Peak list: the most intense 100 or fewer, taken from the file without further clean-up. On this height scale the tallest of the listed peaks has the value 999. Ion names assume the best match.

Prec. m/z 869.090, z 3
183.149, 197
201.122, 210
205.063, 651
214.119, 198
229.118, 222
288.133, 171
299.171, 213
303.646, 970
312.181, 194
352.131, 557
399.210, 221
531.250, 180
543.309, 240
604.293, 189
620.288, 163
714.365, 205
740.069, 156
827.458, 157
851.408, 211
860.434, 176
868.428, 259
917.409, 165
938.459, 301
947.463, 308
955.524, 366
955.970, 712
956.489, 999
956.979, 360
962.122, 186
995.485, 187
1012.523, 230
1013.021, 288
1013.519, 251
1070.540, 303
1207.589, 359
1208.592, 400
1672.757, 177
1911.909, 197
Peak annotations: y2 312.181, y3 399.210, y6 714.365, y7 827.458, y8 955.524, y9 1070.540, y10 1207.589, y10++ 604.293, y17++ 955.970, y18++ 1012.523, b2 205.063, b3 352.131, y17-NH3++ 947.463, b3-CH4SO 288.133, int(LS) 201.122, y18++ isotope 1013.021, y18++ 2nd isotope 1013.519, y10 isotope 1208.592
Call: M[+15.9949]GFTELPLTGSTFHDQIAMLSHR - near certain, 99%
Elemental formula: C114H177N31O35S2; Calculated monoisotopic mass: 2604.2465 Da; Intensity explained: 50%; Backbone bonds with an ion: 11 of 22; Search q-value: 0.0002; Observed mass: 2604.248 Da

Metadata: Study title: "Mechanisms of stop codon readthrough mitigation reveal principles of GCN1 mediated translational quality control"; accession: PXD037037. The study covers Caenorhabditis elegans and Homo sapiens. Digestion: trypsin. Fragmentation: HCD; instrument: Q Exactive HF.